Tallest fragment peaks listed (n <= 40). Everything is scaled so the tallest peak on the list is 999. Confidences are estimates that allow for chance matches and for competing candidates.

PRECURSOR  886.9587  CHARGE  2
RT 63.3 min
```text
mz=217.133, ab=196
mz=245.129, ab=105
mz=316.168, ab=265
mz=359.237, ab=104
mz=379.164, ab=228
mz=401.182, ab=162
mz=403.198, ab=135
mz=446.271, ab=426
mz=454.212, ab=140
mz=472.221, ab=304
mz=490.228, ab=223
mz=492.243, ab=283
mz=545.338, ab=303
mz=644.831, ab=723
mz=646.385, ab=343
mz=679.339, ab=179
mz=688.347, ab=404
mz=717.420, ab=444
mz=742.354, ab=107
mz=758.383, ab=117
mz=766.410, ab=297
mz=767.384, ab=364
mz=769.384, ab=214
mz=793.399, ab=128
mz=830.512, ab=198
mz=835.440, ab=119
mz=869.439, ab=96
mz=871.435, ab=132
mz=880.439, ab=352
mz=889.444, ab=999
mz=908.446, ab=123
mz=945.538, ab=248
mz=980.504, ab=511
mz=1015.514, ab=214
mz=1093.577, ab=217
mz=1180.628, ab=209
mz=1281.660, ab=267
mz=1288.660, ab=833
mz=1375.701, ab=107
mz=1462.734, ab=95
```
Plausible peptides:
- YSQLTSLDVGFNTISK 0.90
Chemical formula: C79H125N19O27; Share of listed intensity explained: 24%; Bonds covered: 7 of 15; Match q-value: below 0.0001; Source protein: Toll-like receptor 3 (TLR3, O15455); Position in protein: 74-89; Residues whose order the peaks leave open: Y1-Q3, G10-K16
Assignments: 766.410 (y7), 980.504 (y9), 1093.577 (y10), 1180.628 (y11), 1281.660 (y12), 379.164 (b3), 492.243 (b4), 793.399 (b7), 908.446 (b8), 880.439 (a8)

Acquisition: This sample is of Homo sapiens origin. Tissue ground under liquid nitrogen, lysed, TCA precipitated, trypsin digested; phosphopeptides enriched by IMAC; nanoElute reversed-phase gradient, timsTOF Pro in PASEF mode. Experimental condition: material: esophagogastric junction tissue. Digestion of the proteins employed trypsin.